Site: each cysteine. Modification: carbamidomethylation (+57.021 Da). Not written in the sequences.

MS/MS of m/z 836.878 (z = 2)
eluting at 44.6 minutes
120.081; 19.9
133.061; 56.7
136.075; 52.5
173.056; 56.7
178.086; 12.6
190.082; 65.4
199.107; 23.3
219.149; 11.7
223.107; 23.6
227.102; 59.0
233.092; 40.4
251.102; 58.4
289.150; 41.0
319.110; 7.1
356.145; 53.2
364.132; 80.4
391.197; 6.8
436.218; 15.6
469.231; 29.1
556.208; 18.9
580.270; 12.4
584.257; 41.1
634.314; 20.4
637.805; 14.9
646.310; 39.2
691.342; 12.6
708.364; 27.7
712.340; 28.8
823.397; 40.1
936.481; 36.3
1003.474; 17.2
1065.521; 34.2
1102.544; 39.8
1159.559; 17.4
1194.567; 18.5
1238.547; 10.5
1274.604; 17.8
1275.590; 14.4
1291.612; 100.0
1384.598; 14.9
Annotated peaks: 133.061 [y1], 190.082 [y2], 289.150 [y3], 436.218 [y4], 580.270 [y6], 708.364 [y7], 823.397 [y8], 936.481 [y9], 1065.521 [y10], 1194.567 [y11], 1291.612 [y12], 646.310 [y12++], 251.102 [b2], 1384.598 [b12], 173.056 [y2-NH3], 691.342 [y7-NH3], 637.805 [y12-NH3++], 233.092 [b2-H2O], 364.132 [b3-H2O], 223.107 [a2], 199.107 [internal-PE-CO], 227.102 [internal-PE], 356.145 [internal-PEE], 391.197 [internal-GSFV], 469.231 [internal-PEEL], 584.257 [internal-PEELD], 120.081 [imm. F], 136.075 [imm. Y]
Candidate: YSMPEELDKGSFVGN [99%]
Modifications: none
Elemental formula: C73H109N17O26S
Cleavages seen: 12 of 14
Source protein: Protocadherin gamma-A5 (PCDHGA5, Q9Y5G8)
Protein positions: 33-47
Taxon: Homo sapiens
Neutral mass: 1671.741 Da
Order taken from the database: Y1-S2, G10-S11

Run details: The origin of the sample is Homo sapiens. The peptide ions were fragmented by HCD.